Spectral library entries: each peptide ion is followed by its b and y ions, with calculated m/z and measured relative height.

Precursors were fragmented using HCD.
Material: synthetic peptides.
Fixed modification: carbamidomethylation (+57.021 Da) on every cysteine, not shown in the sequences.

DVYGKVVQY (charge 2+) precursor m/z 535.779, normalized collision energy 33
182.081, 100 y1
215.103, 93 b2
310.140, 21 y2
378.166, 7 b3
409.208, 7 y3
428.732, 4 y7^2
435.187, 5 b4
478.266, 1 y8^2
508.277, 2 y4
563.282, 6 b5
636.372, 5 y5
662.351, 18 b6
693.393, 28 y6
761.419, 14 b7
856.456, 49 y7
889.478, 4 b8

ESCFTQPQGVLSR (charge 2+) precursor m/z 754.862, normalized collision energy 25
175.119, 2 y1
262.151, 5 y2
375.235, 12 y3
377.113, 7 b3
378.722, 1 y7^2
474.303, 1 y4
524.181, 3 b4
531.325, 7 y5
625.229, 3 b5
646.824, 5 y11^2
659.383, 2 y6
753.287, 6 b6
756.436, 100 y7
884.495, 19 y8
985.543, 24 y9
1132.611, 11 y10
1134.488, 2 b10
1292.642, 2 y11

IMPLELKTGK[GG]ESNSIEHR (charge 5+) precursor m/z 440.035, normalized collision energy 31
156.593, 5 y2^2
175.119, 22 y1
221.114, 2 y3^2
245.132, 16 b2
277.656, 6 y4^2
312.178, 49 y2
321.172, 8 y5^2
342.185, 5 b3
378.193, 3 y6^2
421.709, 7 y7^2
441.220, 100 y3
457.892, 2 y11^3
486.231, 4 y8^2
500.590, 2 y12^3
519.276, 3 b13^3
538.285, 3 y13^3
554.305, 27 y4
581.299, 5 y14^3
584.311, 2 b5
607.300, 6 y9^2
618.994, 7 y15^3
635.810, 6 y10^2
641.337, 25 y5
651.345, 7 y16^3
686.334, 10 y11^2
750.382, 11 y12^2
755.379, 10 y6
778.411, 2 b13^2
806.924, 8 y13^2
842.411, 9 y7
871.445, 5 y14^2
971.454, 6 y8